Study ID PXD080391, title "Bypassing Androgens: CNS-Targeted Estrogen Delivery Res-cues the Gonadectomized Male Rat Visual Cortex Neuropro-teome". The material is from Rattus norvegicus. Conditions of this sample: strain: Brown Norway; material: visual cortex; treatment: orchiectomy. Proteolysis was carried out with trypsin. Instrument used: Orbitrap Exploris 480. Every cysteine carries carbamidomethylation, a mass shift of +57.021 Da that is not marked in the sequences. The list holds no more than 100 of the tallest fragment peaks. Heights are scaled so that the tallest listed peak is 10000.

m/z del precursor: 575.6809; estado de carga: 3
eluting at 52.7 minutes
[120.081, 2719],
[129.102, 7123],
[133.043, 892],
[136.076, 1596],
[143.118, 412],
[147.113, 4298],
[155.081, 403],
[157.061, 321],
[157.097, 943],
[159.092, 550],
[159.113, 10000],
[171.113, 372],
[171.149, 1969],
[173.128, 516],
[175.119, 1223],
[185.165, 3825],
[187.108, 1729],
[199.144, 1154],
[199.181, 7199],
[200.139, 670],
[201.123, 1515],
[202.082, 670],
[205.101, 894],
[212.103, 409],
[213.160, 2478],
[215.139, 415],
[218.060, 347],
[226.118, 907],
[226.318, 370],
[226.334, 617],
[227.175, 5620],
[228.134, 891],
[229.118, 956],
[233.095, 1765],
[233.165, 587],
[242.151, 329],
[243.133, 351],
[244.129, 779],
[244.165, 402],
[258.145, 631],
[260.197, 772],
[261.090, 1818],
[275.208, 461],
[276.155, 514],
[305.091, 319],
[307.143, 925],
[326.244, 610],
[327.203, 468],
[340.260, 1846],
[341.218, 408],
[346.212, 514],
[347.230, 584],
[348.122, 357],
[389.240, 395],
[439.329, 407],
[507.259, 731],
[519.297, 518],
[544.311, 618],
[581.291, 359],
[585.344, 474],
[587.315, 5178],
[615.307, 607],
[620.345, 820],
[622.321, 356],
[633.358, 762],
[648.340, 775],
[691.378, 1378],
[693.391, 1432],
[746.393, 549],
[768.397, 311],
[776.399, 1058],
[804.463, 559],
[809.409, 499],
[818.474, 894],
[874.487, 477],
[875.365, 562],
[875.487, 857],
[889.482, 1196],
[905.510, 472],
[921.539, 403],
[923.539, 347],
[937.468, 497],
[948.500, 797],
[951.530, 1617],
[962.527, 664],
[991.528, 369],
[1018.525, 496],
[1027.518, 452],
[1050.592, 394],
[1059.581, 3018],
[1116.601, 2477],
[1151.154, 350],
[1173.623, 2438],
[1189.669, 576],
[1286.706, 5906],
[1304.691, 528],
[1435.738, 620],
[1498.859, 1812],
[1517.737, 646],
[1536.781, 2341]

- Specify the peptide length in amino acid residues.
  Residue count: 18.

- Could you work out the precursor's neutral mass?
  (m/z − 1.00728) × 3 = 1724.021 Da.

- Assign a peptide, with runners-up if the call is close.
  IILVIGGPGSGKGTQSLK
Est. probability: 99%

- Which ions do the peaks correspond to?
  147.113 is y1 +K, 260.197 is y2 +L, 347.230 is y3 +S, 633.358 is y6 +GTQ, 818.474 is y8 +GK, 905.510 is y9 +S, 962.527 is y10 +G, 1059.581 is y11 +P, 1116.601 is y12 +G, 1173.623 is y13 +G, 587.315 is y13^2, 1286.706 is y14 +I, 693.391 is y15^2 +V, 1498.859 is y16 +L, 227.175 is b2 +II, 340.260 is b3 +L, 439.329 is b4 +V, 129.102 is y1-H2O, 199.181 is a2, 202.082 is int(GSG), 212.103 is int(GGP), 228.134 is int(IGG), 326.244 is int(ILV), 327.203 is int(VIGG)
Probable second peptide in the scan: VVFIFGPDKK, charge 2, m/z 575.34; its peaks: 199.144 is b2, 275.208 is y2, 346.212 is b3, 544.311 is y5, 691.378 is y6, 804.463 is y7, 951.530 is y8, 1050.592 is y9